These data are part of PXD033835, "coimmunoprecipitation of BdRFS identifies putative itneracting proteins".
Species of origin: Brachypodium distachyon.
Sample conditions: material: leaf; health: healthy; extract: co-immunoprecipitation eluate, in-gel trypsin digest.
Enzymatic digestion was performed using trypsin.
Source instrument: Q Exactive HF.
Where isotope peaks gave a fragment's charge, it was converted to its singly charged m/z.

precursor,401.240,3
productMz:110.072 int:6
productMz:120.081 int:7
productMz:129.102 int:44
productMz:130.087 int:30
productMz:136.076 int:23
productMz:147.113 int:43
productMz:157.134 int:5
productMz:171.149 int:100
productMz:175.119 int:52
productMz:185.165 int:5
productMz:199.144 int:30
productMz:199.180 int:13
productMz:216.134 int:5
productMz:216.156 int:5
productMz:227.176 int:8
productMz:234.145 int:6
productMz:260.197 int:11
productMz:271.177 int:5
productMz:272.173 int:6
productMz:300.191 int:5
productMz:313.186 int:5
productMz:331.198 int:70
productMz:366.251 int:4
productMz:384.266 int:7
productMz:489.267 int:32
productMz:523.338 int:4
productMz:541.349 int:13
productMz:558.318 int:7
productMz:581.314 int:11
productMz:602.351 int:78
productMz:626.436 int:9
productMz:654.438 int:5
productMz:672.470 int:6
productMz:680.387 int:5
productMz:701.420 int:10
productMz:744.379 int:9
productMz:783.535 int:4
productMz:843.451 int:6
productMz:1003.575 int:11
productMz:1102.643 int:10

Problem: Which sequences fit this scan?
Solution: VVNRPNVYIK (99%)

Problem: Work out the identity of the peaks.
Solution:
129.102: y1-H2O
130.087: y1-NH3
136.076: Imm-Y
147.113: y1
171.149: a2
199.144: b2
260.197: y2
313.186: b3
680.387: b6
1003.575: y8
1102.643: y9

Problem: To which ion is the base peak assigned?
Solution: The identity of the m/z 171.149 peak is a2: the first 2 residues (VV), charge 1+, minus CO.

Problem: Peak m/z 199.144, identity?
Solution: m/z: 199.144 | Ion: b2 | Description: the first 2 residues (VV), charge 1+

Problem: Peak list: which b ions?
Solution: b2, b3 and b6.

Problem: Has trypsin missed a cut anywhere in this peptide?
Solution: No.